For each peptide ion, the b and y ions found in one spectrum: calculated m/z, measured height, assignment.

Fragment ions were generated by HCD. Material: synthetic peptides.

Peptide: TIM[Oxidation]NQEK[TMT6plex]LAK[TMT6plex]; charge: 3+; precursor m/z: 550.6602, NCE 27
(215.139,16%) "b2"
(362.174,12%) "b3"
(376.276,23%) "y1"
(447.313,41%) "y2"
(459.331,34%) "y4^2"
(476.217,4%) "b4"
(523.852,46%) "y5^2"
(545.792,14%) "b7^2"
(560.397,29%) "y3"
(587.882,24%) "y6^2"
(602.334,7%) "b8^2"
(604.276,6%) "b5"
(637.852,4%) "b9^2"
(644.903,77%) "y7^2"
(718.421,100%) "y8^2"

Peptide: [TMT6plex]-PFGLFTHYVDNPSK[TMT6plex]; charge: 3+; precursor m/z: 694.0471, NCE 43
(280.684,6%) "y3^2"
(376.276,62%) "y1"
(463.308,31%) "y2"
(474.291,16%) "b2"
(515.290,11%) "b7^2"
(531.313,48%) "b3"
(560.361,100%) "y3"
(644.397,87%) "b4"
(674.403,32%) "y4"
(789.430,20%) "y5"
(791.465,77%) "b5"
(888.499,11%) "y6"
(892.513,72%) "b6"
(1051.562,3%) "y7"

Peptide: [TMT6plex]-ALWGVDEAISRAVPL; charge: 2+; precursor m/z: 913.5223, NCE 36
(229.155,46%) "y2"
(301.207,100%) "b1"
(328.223,1%) "y3"
(414.291,86%) "b2"
(555.361,4%) "y5"
(600.371,30%) "b3"
(642.393,8%) "y6"
(657.392,25%) "b4"
(714.396,37%) "b11^2"
(749.914,27%) "b12^2"
(755.477,6%) "y7"
(756.461,21%) "b5"
(799.449,48%) "b13^2"
(826.515,21%) "y8"
(847.975,4%) "b14^2"
(871.488,36%) "b6"
(955.557,55%) "y9"
(1000.530,16%) "b7"
(1070.584,18%) "y10"
(1071.567,29%) "b8"
(1169.652,9%) "y11"
(1184.651,10%) "b9"
(1226.674,38%) "y12"
(1271.683,3%) "b10"
(1412.753,33%) "y13"
(1525.837,14%) "y14"
(1597.890,7%) "b13"

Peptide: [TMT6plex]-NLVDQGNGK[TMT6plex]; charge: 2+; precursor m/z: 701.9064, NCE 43
(344.213,100%) "b1"
(376.276,17%) "y1"
(433.297,24%) "y2"
(457.297,66%) "b2"
(530.303,4%) "y8^2"
(547.340,13%) "y3"
(556.366,30%) "b3"
(604.362,27%) "y4"
(671.393,67%) "b4"
(732.420,35%) "y5"
(799.451,11%) "b5"
(847.447,27%) "y6"
(856.473,7%) "b6"
(946.516,12%) "y7"
(970.516,5%) "b7"
(1027.537,4%) "b8"
(1059.600,6%) "y8"